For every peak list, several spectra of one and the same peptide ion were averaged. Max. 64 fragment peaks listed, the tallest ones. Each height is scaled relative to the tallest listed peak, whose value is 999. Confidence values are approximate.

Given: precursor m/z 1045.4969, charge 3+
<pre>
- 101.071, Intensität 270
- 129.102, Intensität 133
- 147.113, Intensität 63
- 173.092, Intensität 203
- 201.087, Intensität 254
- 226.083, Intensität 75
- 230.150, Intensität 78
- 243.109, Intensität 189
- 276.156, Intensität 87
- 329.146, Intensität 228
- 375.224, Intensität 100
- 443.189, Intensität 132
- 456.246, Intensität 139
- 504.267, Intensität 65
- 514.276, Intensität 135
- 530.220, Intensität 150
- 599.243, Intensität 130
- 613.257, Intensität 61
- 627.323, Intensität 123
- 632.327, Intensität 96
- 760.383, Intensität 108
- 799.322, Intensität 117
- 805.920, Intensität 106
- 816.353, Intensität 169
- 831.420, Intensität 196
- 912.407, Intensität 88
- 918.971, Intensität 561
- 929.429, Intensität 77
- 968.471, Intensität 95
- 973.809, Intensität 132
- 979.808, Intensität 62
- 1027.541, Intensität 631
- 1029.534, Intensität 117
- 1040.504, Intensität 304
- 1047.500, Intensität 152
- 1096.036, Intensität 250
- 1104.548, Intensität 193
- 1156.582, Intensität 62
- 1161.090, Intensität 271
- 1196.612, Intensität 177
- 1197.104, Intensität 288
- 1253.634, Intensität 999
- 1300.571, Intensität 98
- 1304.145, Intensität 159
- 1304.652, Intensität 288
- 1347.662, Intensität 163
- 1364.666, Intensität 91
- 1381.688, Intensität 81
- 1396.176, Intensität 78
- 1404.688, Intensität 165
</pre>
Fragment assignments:
y1	147.11
y2	276.16
y3	375.22
y4	504.27
y5	632.33
y6	760.38
y7	831.42
y9	1027.54
y9(2+)	514.28
y10	1156.58
y11	1253.63
y11(2+)	627.32
y12	1381.69
y14(2+)	805.92
y16(2+)	918.97
y18(2+)	1040.50
y19(2+)	1104.55
y20(2+)	1161.09
y21(2+)	1196.61
b2	201.09
b3	329.15
y1-18	129.10
y12-17	1364.67
y19-17(2+)	1096.04
a2	173.09
int. TK	230.15
int. QN	243.11
int. PETK	456.25
imm. Q	101.07
y21(2+) 13C	1197.10
Likeliest peptide: AEQN(+0.98)SPN(+0.98)ALQNEPETKQPEPVAQQEVEK (weak, 55%) or AEQNSPN(+0.98)ALQN(+0.98)EPETKQPEPVAQQEVEK (weak, 45%)

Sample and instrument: Sampled organism(s): Escherichia coli. The method of fragmentation was HCD.